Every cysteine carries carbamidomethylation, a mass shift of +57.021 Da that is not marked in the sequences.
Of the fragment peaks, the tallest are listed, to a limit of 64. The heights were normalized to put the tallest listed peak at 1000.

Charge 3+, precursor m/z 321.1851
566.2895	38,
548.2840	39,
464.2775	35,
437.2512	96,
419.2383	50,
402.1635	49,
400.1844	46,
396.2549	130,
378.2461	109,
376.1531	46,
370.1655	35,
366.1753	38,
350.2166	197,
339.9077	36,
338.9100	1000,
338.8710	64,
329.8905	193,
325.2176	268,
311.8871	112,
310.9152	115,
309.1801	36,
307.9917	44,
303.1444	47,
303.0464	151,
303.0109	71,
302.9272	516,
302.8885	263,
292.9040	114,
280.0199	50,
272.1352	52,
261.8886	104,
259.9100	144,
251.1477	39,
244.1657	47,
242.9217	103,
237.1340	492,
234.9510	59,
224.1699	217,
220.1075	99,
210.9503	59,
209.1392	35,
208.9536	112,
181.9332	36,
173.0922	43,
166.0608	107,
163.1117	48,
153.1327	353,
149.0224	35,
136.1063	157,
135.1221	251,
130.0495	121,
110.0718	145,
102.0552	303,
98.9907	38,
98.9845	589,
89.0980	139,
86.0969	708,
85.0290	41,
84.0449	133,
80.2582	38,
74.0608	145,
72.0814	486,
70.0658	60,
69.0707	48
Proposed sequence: VHISEATAK[Label:13C(6)]
Posterior probability: 0.99
Lower-ranked matches: none
Molecular formula: C35[13C]6H70N12O14; Precursor error: -0.1 ppm; Bond coverage: 7 of 8; Species: Mus musculus; Neutral mass: 960.533 Da
Annotated peaks:
  72.0814 imm(V)
  74.0608 imm(T)
  84.0449 imm(E-H2O)
  86.0969 imm(L/I)
  102.0552 imm(E)
  110.0718 imm(H)
  135.1221 y1-H2O
  136.1063 y1-NH3
  153.1327 y1
  163.1117 y3++
  209.1392 a2
  224.1699 y2
  237.1340 b2
  325.2176 y3
  350.2166 b3
  378.2461 y4-H2O
  396.2549 y4
  419.2383 b4-H2O
  437.2512 b4
  548.2840 b5-H2O
  566.2895 b5

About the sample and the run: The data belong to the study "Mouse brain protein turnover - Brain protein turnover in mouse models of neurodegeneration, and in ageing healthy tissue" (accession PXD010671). Organism(s): Mus musculus. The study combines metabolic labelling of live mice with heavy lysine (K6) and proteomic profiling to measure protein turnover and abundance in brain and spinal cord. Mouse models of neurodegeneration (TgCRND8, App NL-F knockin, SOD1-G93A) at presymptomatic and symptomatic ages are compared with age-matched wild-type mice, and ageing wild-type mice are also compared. Recorded for this sample: medium: heavy lysine (13C6-lysine) diet. Proteins were subjected to digestion with trypsin. Instrument used: Q Exactive. Fragmentation used: HCD.